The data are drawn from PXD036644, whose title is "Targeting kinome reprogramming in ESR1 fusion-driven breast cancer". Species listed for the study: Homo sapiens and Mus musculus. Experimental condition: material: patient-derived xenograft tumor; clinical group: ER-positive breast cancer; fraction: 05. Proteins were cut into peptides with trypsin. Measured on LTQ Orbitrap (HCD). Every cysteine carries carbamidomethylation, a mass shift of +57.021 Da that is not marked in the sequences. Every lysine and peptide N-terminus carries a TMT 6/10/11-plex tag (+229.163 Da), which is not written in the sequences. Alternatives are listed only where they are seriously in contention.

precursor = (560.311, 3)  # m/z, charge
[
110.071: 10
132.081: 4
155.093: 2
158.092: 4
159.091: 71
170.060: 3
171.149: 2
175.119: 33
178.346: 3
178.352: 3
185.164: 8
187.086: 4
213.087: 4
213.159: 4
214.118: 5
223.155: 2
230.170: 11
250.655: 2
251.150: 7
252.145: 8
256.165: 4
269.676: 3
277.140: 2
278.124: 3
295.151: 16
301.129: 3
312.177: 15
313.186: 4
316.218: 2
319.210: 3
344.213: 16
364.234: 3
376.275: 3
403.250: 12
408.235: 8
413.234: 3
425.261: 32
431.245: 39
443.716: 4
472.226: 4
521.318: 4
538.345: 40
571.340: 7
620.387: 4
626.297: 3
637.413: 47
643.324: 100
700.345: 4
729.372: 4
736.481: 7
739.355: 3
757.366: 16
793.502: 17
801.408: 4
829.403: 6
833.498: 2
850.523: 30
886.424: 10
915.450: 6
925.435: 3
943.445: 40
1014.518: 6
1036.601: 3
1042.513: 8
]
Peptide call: NSPDWGGVVILHR
Confidence: firm, 99%
Not ruled out: none in contention
Modified residues: only the fixed ones
Calculated monoisotopic mass: 1677.9154 Da
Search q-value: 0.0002
From protein: Alanyl-tRNA editing protein Aarsd1 (AARSD1, Q9BTE6)
Taxon: Homo sapiens
Measured neutral mass: 1677.911 Da
Annotated peaks: y1+ (175.119), y2+ (312.177), y3+ (425.261), y4+ (538.345), y4++ (269.676), y5+ (637.413), y5++ (319.210), y6+ (736.481), y7+ (793.502), y8+ (850.523), y9+ (1036.601), b1+ (344.213), b2+ (431.245), b4+ (643.324), b5+ (829.403), b6+ (886.424), b7+ (943.445), b8+ (1042.513), y1-NH3+ (158.092), y2-NH3+ (295.151), y3-NH3+ (408.235), y4-NH3+ (521.318), y5-NH3+ (620.387), y8-NH3+ (833.498), b2-H2O+ (413.234), b4-NH3+ (626.297), b7-H2O+ (925.435), a1+ (316.218), a2+ (403.250), a5+ (801.408), a7+ (915.450), a8+ (1014.518), VI-CO internal (185.164), PD internal (213.087), VI internal (213.159), GGV internal (214.118), LH-CO internal (223.155), LH internal (251.150), GVV internal (256.165), WGG internal (301.129), GGVV internal (313.186), ILH internal (364.234), imm(H) (110.071), imm(W) (159.091), cleaved tag (230.170)